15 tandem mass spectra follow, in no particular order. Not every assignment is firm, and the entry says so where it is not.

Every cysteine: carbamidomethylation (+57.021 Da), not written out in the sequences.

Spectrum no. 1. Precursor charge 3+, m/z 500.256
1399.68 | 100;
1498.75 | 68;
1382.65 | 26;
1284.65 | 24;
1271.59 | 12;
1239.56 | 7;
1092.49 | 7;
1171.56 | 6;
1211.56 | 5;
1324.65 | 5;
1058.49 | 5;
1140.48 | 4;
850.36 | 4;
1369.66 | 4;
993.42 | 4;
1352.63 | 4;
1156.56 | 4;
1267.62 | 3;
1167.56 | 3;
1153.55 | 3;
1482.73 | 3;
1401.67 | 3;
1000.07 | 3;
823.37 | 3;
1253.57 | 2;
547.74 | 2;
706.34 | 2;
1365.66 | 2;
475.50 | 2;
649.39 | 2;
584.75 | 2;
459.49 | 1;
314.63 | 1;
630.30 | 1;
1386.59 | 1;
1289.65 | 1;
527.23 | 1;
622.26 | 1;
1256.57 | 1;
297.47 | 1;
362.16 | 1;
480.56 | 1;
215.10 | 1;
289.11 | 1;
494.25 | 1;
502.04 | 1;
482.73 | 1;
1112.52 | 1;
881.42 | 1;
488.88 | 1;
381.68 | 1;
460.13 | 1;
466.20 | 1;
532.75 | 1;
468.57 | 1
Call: VDLLNQEIEFLK + a potassium ion in place of a proton (+37.956 Da) (site open)
Probability: 0.90
From protein: Keratin, type II cytoskeletal 2 epidermal (KRT2, P35908)
Location: 303-314
Matched peaks:
1399.68  y_11
1498.75  prec
1382.65  y_11-NH3
1284.65  y_10
1239.56  b_10
1092.49  b_9
1171.56  y_9
1211.56  a_10
1324.65  a_11
1058.49  y_8
850.36  b_7
1352.63  b_11
1267.62  y_10-NH3
1153.55  y_9-H2O
649.39  y_5
215.10  b_2
494.25  prec-H2O 3+

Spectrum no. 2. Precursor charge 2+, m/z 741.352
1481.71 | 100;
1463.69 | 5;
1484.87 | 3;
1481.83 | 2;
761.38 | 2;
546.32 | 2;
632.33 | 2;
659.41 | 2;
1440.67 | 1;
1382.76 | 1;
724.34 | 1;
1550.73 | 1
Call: VLELEDELQESR with a sodium ion in place of a proton (+21.982 Da) (unlocalised)
Probability: 0.40
Other candidates: something unlisted (0.60)
Matched peaks:
1481.71  prec
761.38  y_6
632.33  y_5

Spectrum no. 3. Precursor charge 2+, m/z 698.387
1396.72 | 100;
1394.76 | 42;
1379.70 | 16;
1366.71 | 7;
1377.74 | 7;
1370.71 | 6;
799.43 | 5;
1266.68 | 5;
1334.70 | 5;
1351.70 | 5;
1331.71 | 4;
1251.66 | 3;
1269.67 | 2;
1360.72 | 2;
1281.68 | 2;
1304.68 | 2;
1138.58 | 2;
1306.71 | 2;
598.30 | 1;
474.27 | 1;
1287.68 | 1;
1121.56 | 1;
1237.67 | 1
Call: EHLQQETAALKK
Probability: 0.45
Other candidates: something unlisted (0.55)
Matched peaks:
1121.56  b_10

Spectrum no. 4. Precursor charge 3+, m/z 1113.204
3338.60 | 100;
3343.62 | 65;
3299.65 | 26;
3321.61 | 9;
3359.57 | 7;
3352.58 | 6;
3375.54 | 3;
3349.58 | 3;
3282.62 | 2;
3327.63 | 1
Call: NGFIQSLKDDPSQSANVLGEAQKLNDSQAPK + a calcium ion in place of two protons (+37.947 Da) (site open)
Probability: 0.40
Other candidates: something unlisted (0.60)
Matched peaks: none made

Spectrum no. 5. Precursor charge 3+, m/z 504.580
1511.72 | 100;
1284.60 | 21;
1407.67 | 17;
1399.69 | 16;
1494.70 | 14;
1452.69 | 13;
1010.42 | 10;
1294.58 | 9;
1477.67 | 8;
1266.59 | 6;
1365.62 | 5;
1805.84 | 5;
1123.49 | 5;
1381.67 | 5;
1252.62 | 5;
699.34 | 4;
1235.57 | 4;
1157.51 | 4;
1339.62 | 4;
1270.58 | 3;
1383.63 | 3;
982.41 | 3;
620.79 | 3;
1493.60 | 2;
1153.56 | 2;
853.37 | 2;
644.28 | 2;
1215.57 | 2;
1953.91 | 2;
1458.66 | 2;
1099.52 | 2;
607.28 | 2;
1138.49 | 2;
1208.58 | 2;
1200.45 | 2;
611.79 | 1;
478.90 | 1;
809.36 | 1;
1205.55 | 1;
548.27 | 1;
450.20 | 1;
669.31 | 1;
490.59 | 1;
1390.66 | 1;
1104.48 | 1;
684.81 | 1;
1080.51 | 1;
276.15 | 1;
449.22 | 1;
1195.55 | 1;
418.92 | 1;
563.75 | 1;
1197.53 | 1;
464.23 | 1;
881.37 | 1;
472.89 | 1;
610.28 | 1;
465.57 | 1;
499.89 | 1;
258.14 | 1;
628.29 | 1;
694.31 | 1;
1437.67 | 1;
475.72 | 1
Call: NLANTVTEEILEK + a calcium ion in place of two protons (+37.947 Da) (site open)
Probability: 0.90
From protein: Heterogeneous nuclear ribonucleoprotein Q (SYNCRIP, O60506)
Location: 344-356
Matched peaks:
1511.72  prec
1284.60  y_11
1010.42  b_9
1266.59  y_11-H2O
1365.62  b_12
1123.49  b_10
699.34  y_12 2+
982.41  a_9
1099.52  y_9
607.28  y_10 2+
450.20  y_7 2+
669.31  y_5
276.15  y_2
1195.55  y_10-H2O
258.14  y_2-H2O

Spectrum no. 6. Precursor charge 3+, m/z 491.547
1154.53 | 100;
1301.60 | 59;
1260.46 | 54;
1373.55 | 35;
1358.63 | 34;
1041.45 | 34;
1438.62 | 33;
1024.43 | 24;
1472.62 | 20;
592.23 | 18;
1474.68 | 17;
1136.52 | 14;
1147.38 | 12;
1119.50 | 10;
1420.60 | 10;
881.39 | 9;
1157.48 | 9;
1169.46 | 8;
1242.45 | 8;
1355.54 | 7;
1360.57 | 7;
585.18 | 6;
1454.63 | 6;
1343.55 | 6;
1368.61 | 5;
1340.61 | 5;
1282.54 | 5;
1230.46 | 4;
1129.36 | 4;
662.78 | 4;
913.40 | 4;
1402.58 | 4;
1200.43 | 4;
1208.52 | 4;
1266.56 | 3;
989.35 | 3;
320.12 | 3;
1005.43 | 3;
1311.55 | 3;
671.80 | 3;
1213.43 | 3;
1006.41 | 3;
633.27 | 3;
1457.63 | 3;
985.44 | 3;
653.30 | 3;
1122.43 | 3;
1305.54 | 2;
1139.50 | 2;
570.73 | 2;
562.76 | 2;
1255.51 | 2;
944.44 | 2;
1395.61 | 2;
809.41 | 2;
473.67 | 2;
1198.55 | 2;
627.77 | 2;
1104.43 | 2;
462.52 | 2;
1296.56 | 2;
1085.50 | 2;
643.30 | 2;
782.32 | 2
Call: VLISDSLDPCCR with a potassium ion in place of a proton (+37.956 Da); the site is not settled
Probability: 0.35
Other candidates: something unlisted (0.65)
Matched peaks:
1260.46  y_10
1373.55  y_11
1472.62  prec
592.23  y_4
1147.38  y_9
881.39  b_8
1242.45  y_10-H2O
1355.54  y_11-H2O
1129.36  y_9-H2O

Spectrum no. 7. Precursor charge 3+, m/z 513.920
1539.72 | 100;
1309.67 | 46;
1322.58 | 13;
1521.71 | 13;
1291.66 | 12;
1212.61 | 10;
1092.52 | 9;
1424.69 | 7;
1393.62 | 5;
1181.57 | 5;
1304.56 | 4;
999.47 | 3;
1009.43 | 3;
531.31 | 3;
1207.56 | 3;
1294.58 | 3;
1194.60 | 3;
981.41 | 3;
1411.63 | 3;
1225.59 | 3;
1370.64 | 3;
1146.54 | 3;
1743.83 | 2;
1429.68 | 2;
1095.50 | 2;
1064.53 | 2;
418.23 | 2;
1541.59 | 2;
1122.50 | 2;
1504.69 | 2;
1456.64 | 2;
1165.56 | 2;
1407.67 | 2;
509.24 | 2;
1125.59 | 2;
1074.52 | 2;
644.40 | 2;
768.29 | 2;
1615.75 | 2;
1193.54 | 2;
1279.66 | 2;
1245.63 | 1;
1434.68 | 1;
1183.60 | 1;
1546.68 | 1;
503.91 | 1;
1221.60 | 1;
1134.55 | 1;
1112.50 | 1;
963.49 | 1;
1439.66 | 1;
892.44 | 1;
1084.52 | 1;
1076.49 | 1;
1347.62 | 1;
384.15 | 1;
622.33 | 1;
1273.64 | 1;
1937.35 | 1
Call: DDPSVSKEILAEAK and a potassium ion in place of a proton (+37.956 Da), position not fixed by the fragments
Probability: 0.90
From protein: Immunoglobulin G-binding protein A (spa, P38507)
Location: 305-318
Matched peaks:
1539.72  prec
1309.67  y_12
1322.58  b_12
1291.66  y_12-H2O
1212.61  y_11
1424.69  y_13
1393.62  b_13
1304.56  b_12-H2O
1009.43  b_9
531.31  y_5
1294.58  a_12
1194.60  y_11-H2O
418.23  y_4
1122.50  b_10
1407.67  y_13-NH3
1125.59  y_10
644.40  y_6
1193.54  b_11

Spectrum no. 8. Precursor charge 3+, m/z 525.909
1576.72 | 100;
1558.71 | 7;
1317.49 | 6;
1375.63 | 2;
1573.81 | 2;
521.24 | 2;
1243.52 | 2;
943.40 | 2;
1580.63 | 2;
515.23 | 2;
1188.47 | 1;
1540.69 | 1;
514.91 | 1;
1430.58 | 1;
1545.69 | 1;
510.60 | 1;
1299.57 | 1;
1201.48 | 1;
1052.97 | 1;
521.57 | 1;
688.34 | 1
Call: AEWQVYKEEISR and a calcium ion in place of two protons (+37.947 Da), position not fixed by the fragments
Probability: 0.40
Other candidates: something unlisted (0.60)
Matched peaks:
1375.63  y_10
515.23  b_4
1201.48  b_9

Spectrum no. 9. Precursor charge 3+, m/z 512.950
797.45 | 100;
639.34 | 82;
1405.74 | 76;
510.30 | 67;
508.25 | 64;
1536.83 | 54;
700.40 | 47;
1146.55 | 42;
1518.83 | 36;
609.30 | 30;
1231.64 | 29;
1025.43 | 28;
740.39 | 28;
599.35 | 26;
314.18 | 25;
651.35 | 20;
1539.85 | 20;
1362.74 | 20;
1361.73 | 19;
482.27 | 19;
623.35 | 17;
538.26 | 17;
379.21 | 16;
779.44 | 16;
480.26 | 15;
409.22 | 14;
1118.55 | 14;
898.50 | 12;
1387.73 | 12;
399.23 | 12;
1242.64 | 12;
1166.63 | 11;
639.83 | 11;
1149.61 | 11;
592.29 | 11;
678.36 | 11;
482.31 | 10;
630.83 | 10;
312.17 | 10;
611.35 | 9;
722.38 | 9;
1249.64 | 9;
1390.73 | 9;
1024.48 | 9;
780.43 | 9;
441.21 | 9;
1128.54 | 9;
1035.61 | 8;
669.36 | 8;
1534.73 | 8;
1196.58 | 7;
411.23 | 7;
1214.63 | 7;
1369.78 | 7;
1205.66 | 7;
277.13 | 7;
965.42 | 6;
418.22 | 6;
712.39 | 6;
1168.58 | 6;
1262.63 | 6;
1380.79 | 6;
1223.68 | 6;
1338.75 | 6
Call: no peptide assigned

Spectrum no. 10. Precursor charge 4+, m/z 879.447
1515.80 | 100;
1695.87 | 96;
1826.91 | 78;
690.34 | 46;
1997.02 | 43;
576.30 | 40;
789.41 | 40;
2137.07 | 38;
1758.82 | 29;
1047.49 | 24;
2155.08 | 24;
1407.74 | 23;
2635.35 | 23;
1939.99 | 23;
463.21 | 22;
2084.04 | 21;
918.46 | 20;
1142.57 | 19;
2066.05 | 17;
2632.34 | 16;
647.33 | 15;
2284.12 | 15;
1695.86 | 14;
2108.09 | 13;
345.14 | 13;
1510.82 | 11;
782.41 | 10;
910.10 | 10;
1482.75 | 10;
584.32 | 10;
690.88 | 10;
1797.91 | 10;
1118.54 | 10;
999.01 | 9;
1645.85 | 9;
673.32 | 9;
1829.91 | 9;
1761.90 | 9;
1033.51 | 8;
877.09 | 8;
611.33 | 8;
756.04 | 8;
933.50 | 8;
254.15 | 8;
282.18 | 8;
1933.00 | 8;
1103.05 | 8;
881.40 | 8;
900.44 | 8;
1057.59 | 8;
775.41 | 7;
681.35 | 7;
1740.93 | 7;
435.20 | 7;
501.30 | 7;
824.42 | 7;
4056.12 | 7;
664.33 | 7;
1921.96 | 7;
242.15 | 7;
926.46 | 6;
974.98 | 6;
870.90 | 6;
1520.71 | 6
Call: TIGTKPVAHIDQFTADMLGSAELAEEVNLN[Deamidated]GSGK
Probability: 0.90
Bonds covered: 15 of 33
From protein: T-complex protein 1 subunit delta (CCT4, P50991)
Location: 339-372
Matched peaks:
1695.87  b_16
1826.91  b_17
690.34  y_7
1997.02  b_19
576.30  y_6
789.41  y_8
2137.07  b_21-H2O
1047.49  y_10
2155.08  b_21
1939.99  b_18
463.21  y_5
2084.04  b_20
918.46  y_9
1142.57  b_22 2+
2066.05  b_20-H2O
647.33  b_18 3+
2284.12  b_22
345.14  int GSAE
782.41  b_15-NH3 2+
1118.54  y_11
999.01  b_19 2+
673.32  y_7-NH3
254.15  b_3-H2O
900.44  y_9-H2O
501.30  b_5
242.15  b_5-H2O 2+

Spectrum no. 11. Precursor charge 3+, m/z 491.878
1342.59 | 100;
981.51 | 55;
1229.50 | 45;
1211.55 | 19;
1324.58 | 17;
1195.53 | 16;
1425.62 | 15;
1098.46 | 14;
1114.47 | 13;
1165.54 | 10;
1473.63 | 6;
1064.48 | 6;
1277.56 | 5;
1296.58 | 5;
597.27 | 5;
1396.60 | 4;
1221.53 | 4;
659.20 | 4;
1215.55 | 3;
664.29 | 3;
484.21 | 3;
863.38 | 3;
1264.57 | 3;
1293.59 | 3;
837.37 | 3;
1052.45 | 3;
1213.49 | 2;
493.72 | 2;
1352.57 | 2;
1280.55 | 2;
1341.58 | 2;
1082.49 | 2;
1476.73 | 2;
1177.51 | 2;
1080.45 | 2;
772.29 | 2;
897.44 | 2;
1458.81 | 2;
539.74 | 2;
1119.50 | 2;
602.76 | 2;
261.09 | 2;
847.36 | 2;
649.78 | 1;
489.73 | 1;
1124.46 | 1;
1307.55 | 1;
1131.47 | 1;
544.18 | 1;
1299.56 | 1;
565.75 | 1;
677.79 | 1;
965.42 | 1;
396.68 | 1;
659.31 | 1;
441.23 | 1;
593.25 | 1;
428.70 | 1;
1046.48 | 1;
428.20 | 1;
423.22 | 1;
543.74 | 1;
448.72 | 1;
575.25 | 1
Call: MLDQTLLDLNEM, carrying a calcium ion in place of two protons (+37.947 Da) at an undetermined site
Probability: 0.90
From protein: Isoform 2 of Tropomyosin alpha-3 chain (TPM3, P06753-2)
Location: 237-248
Matched peaks:
1342.59  y_11
1229.50  y_10
1324.58  b_11
1114.47  y_9
1473.63  prec
1296.58  a_11
659.20  y_5
772.29  y_6
1307.55  b_11-NH3
544.18  y_4

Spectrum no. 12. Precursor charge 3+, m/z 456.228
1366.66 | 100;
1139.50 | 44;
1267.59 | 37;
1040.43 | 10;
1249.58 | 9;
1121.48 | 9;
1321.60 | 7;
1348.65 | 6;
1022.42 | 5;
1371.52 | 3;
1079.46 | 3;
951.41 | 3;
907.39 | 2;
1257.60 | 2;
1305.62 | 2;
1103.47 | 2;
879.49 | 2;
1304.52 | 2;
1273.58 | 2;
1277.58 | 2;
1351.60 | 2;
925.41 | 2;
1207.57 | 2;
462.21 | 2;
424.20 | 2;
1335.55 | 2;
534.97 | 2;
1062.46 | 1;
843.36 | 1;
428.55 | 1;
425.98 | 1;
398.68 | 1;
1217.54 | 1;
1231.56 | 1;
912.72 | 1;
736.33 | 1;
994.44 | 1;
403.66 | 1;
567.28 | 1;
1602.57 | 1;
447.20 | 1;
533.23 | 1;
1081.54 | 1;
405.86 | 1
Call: no reliable match

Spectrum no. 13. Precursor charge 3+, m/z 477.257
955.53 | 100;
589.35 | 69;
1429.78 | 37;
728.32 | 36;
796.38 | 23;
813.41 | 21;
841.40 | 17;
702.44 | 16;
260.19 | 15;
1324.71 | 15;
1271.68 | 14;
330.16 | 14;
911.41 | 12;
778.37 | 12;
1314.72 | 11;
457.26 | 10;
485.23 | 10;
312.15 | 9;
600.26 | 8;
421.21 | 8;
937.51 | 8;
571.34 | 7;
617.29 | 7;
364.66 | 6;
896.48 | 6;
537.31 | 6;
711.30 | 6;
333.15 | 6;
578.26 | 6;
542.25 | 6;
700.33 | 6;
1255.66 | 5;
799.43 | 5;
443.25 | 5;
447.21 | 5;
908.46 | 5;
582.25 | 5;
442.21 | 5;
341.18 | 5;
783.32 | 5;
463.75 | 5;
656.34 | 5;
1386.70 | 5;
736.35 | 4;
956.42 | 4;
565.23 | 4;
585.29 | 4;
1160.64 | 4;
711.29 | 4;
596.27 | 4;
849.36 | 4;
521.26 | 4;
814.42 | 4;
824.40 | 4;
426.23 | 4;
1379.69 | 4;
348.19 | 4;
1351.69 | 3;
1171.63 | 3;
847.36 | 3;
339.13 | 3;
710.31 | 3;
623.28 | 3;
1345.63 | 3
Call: DAT[Dehydrated]SKDQLISELK
Probability: 0.50
Other candidates: D[Dehydrated]ATSKDQLISELK (0.25); DATS[Dehydrated]KDQLISELK (0.10)
Positional isomers that this scan does not fully resolve.
From protein: Golgin subfamily A member 3 (GOLGA3, Q08378)
Location: 858-870
Matched peaks, taking the likeliest candidate:
589.35  y_5
728.32  b_7
813.41  a_8
841.40  b_8
702.44  y_6
260.19  y_2
330.16  int ISE
1314.72  y_12
485.23  b_5
312.15  int ISE-H2O
600.26  b_6
421.21  b_8 2+
571.34  y_5-H2O
364.66  b_7 2+
537.31  y_9 2+
700.33  a_7
443.25  int LISE
582.25  b_6-H2O
1160.64  y_10
711.29  b_7-NH3
521.26  b_10 2+
339.13  b_4-H2O
710.31  b_7-H2O

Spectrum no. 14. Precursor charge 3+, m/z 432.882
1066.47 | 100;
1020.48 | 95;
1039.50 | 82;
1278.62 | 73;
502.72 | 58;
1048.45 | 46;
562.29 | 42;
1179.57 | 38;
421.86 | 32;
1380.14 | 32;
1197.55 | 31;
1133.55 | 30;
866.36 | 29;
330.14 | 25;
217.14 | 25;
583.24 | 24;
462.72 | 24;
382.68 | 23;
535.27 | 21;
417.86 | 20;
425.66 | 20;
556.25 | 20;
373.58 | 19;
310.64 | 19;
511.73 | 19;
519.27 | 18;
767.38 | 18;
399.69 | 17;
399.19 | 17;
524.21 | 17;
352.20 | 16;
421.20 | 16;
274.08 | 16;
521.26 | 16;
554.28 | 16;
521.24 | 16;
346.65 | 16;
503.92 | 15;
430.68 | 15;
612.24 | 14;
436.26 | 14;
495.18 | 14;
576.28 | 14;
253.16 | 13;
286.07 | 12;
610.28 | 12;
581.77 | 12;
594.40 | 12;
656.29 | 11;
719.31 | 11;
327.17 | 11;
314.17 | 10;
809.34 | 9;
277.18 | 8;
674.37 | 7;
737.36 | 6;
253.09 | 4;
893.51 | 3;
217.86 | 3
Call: not identified

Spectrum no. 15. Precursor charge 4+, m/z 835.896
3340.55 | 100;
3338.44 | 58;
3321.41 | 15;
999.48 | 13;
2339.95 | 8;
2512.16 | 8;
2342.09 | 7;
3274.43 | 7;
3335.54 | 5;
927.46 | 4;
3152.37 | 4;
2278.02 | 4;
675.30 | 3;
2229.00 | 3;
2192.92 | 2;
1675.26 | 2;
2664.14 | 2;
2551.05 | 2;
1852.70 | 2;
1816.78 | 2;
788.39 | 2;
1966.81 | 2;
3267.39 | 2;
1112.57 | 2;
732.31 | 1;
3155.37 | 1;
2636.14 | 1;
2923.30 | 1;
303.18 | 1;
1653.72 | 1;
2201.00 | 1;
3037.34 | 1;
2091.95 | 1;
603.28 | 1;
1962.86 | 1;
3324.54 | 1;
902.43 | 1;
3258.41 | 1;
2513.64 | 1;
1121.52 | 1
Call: ADNKFNKEQQNAFYEILHLPNLNEEQR with a calcium ion in place of two protons (+37.947 Da); the site is not settled
Probability: 0.40
Other candidates: something unlisted (0.60)
Matched peaks:
3340.55  prec
999.48  y_8
2342.09  b_19
675.30  y_5
2229.00  b_18
788.39  y_6
1112.57  y_9
303.18  y_2
2201.00  a_18
2091.95  b_17
902.43  y_7

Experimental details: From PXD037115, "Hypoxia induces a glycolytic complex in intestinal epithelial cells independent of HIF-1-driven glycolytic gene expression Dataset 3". Source species: Homo sapiens. The study asks how hypoxia promotes glycolysis beyond HIF-1-driven transcription of glycolytic enzymes. Rate-limiting glycolytic enzymes were immunoprecipitated from Caco-2 intestinal epithelial cells kept in normoxia or hypoxia (1% O2), and their interactomes were analysed by mass spectrometry. The protease here was trypsin. These spectra were measured on Q Exactive. The software merged each recognised isotope cluster into one peak at charge 1.